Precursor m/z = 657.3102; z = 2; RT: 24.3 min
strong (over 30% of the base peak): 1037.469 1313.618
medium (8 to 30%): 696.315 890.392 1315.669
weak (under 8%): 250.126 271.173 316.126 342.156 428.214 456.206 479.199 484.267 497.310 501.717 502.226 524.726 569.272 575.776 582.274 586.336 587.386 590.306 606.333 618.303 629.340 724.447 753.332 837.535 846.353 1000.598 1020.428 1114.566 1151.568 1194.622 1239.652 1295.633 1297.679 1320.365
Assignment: YIFH[Carbamidomethyl]NFMER (90%)
Modified residues: carbamidomethylation on H4
Elemental formula: C61H84N16O15S
Intensity explained: 64%
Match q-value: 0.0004
Organism: Homo sapiens
Measured neutral mass: 1312.606 Da
Stretches of unproven order: F6-R9
Assigned peaks: 582.274 = y4, 696.315 = y5, 890.392 = y6, 1037.469 = y7, 575.776 = y8^2, 618.303 = b4, 1020.428 = y7-NH3, 590.306 = a4, 1313.618 = prec

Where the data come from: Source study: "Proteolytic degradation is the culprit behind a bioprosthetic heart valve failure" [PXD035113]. Origin (species): Homo sapiens. Enzyme used for proteolysis: trypsin. Instrument: maXis.